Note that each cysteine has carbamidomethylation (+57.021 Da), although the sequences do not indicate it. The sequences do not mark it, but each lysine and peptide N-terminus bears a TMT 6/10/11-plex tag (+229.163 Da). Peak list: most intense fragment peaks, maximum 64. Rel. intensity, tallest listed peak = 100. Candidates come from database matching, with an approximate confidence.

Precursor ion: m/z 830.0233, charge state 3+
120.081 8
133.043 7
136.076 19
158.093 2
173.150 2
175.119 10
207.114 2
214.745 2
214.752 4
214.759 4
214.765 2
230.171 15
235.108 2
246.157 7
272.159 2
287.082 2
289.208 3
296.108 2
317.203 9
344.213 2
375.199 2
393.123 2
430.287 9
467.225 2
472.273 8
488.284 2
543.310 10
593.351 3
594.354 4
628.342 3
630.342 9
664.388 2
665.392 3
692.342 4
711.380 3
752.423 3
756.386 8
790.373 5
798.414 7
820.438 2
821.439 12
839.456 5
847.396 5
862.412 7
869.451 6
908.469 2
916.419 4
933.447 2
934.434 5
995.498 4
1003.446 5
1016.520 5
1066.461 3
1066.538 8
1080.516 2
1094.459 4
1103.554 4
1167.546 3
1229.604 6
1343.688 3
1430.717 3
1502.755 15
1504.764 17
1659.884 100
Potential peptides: {"NQASCGSCYSFASM[Oxidation]GM[Oxidation]LEAR": "99%"}
Mods: oxidation on M14 and oxidation on M16; Explained intensity: 35%; Cleavages seen: 13 of 19; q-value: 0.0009; Source protein: Dipeptidyl peptidase 1 (CTSC, P53634); Protein positions: 251-270; Protein's organism: Homo sapiens; Order taken from the database: Y9-M14, G15-M16
Matched peaks: 175.119: y1, 246.157: y2, 375.199: y3, 488.284: y4, 692.342: y6, 344.213: b1, 472.273: b2, 543.310: b3, 630.342: b4, 790.373: b5, 847.396: b6, 934.434: b7, 1094.459: b8, 158.093: y1-NH3, 628.342: y6-CH4SO, 862.412: y8-CH4SO, 933.447: y9-CH4SO, 1080.516: y10-CH4SO, 1167.546: y11-CH4SO, 916.419: b7-H2O, 1066.461: a8, 120.081: imm. F, 133.043: imm. C(cam), 136.076: imm. Y, 230.171: cleaved tag

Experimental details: Sample organism: Homo sapiens. Tryptic digestion, TMT 10-plex labelling of eight samples, pooling, basic reversed-phase HPLC into 12 fractions; each fraction analysed directly for proteome and after phosphopeptide enrichment; HCD on Q Exactive HF-X; MaxQuant/Andromeda peak lists. Sample details: strain: iPSC line with NKX2-1 GFP and SFTPC tdTomato reporters; material: iPSC-derived alveolar epithelial type 2 cells; genotype: doxycycline-inducible KRAS G12D in AAVS1; extract: whole proteome; tmt mix: doxycycline vs vehicle. Digestion was done with trypsin. These spectra were measured on Q Exactive HF-X. Fragment m/z values are singly charged equivalents where a charge could be assigned, and as recorded otherwise.